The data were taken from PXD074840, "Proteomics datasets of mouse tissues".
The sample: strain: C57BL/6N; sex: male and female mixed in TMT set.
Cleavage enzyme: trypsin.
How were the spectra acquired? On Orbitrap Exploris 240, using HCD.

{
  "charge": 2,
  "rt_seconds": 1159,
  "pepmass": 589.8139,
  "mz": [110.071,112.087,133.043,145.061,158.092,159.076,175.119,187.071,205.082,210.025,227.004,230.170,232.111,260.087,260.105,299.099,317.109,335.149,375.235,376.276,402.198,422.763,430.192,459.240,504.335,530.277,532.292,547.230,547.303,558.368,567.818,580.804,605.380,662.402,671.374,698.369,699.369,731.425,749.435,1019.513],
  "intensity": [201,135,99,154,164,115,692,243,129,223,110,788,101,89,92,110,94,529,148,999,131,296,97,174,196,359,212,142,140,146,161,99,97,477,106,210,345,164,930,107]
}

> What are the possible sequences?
{"SGDGLSGTQK[+229.1629]": "99%"}

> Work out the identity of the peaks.
145.061  b2
230.170  whole tag
260.087  b3
299.099  b4-H2O
317.109  b4
376.276  y1
402.198  a5
422.763  y6-H2O++
430.192  b5
504.335  y2
580.804  precursor-H2O++
605.380  y3
662.402  y4
731.425  y5-H2O
749.435  y5

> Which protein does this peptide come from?
APOBEC1 complementation factor (A1cf, Q5YD48), residues 7 to 16.